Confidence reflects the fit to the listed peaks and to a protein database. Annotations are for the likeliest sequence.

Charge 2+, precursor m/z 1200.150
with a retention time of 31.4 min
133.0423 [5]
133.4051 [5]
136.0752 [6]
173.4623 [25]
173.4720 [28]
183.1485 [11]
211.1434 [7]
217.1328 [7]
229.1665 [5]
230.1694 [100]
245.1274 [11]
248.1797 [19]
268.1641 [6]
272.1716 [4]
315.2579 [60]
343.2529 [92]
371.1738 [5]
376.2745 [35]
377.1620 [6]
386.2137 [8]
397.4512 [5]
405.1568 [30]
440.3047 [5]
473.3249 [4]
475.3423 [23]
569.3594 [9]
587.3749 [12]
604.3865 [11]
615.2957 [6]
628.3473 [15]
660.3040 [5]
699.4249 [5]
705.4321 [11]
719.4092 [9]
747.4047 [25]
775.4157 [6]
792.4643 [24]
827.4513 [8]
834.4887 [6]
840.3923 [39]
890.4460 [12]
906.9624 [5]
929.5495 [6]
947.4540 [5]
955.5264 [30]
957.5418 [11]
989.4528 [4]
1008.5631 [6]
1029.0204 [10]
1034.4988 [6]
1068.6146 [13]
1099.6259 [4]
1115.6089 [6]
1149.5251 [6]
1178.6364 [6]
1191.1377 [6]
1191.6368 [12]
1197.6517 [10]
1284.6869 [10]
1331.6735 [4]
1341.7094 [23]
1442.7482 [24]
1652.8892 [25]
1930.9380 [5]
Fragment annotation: y1 (376.2745), y2 (475.3423), y3 (604.3865), y4 (705.4321), y5 (792.4643), y6 (955.5264), y7 (1068.6146), y8 (1197.6517), y9 (1284.6869), y10 (1341.7094), y11 (1442.7482), y13 (1652.8892), y14^2 (906.9624), y16^2 (1029.0204), b1 (343.2529), b2 (440.3047), b3 (587.3749), b4 (747.4047), b6 (957.5418), b8 (1115.6089), b10 (1331.6735), b3-H2O (569.3594), a1 (315.2579), a4 (719.4092), a6 (929.5495), precursor-H2O^2 (1191.1377), precursor-NH3^2 (1191.6368), int(PI-CO) (183.1485), int(PI) (211.1434), int(PF-CO) (217.1328), int(PF) (245.1274), int(C[Carbamidomethyl]PI) (371.1738), int(PFC[Carbamidomethyl]) (405.1568), int(PFC[Carbamidomethyl]PI) (615.2957), imm. C(cam) (133.0423), imm. Y (136.0752), intact tag (230.1694)
Leading candidate: [TMT6plex]-IPFC[Carbamidomethyl]PITGSEIYSTEVK[TMT6plex]
Estimated probability: 99%
Other possibilities: none
Mods: a TMT 6/10/11-plex tag on the N-terminus, carbamidomethylation on C4 and a TMT 6/10/11-plex tag on K17
Matched intensity: 74%
Backbone bonds with an ion: 15 of 16
Protein match: RuvB-like helicase (CTHT_0006820, G0RYI5)
Taxon: Chaetomium thermophilum
Residues whose order the peaks leave open: P5-I6

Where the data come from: Species: Thermochaetoides thermophila. The sample: strain: CGMCC 3.17990; material: mycelium; medium: CCM medium; time: 3 days growth; temperature: 30, 50 and 55 °C mixed in one TMT set; fraction: 10. Protein cleavage by trypsin. Precursors were fragmented using HCD; instrument: Q Exactive Plus.